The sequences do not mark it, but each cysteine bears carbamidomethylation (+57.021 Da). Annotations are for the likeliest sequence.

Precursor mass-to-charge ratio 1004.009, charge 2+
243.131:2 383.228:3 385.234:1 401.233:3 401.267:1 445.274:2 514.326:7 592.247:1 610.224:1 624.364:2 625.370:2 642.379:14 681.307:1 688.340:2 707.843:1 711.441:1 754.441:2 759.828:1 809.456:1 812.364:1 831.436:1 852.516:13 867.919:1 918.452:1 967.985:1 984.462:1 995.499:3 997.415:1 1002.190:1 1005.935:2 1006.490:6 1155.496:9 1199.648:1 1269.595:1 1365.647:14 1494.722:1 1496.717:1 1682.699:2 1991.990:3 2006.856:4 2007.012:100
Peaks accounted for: 1155.496 y9, 1365.647 y11, 401.233 b3, 514.326 b4, 642.379 b5, 852.516 b7, 1199.648 b10, 383.228 b3-H2O, 624.364 b5-H2O, 995.499 p-NH3^2, 2007.012 p
Rank 1: VSK[hydroxyisobutyryl]IQPLPSYEDQNFR
Assignment confidence: outside chance, 30%
Competing matches: -

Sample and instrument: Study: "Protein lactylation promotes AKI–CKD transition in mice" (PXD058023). The sample material stems from Mus musculus. Sample conditions: material: kidney. The sample was digested using trypsin. Instrument: timsTOF Pro. Note that fragments of known charge are reported as if singly charged.